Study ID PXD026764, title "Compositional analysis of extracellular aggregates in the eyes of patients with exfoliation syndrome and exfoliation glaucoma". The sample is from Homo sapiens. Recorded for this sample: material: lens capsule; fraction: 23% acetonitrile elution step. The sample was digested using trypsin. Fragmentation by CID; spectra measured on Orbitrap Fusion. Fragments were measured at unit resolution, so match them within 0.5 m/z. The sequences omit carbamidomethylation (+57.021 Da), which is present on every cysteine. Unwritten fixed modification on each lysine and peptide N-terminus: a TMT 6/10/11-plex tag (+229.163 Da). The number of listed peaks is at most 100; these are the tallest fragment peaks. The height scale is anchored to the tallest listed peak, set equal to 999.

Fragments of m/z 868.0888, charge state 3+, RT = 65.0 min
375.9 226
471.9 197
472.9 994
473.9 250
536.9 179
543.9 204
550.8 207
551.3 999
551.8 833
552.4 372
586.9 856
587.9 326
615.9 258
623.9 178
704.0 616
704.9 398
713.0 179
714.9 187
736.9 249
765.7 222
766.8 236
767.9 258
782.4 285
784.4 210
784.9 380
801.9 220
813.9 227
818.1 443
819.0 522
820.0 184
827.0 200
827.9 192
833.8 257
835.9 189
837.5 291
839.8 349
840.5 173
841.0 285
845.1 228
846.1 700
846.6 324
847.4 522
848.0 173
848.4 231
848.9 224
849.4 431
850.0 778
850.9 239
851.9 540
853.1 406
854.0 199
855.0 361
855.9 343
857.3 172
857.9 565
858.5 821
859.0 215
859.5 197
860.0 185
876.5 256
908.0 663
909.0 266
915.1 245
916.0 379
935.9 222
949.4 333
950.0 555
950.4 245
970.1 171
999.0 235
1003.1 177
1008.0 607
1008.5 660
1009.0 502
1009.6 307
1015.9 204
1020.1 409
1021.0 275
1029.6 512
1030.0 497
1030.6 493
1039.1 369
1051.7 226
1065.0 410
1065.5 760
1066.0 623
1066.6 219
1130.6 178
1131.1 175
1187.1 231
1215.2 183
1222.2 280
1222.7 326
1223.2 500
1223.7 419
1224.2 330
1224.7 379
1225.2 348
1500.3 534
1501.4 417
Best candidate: IEN[Deamidated]RFPDEATCMGFCAPK - 0.80
Matched peaks:
472.9,y2+
586.9,b3+
908.0,y6+
1008.5,y15++
1066.0,y16++
704.0,y4+
950.0,b14++
1500.3,y11+
847.4,b12++
1029.6,b15++
1501.4,y11+ M+1
1065.0,b16++
1039.1,y7+
587.9,b3+ M+1
782.4,b11++
909.0,y6+ M+1
615.9,b8++
876.5,b13++
473.9,y2+ M+1
375.9,y1+
543.9,y3+
471.9,b2+
1130.6,y17++
970.1,b6-NH3+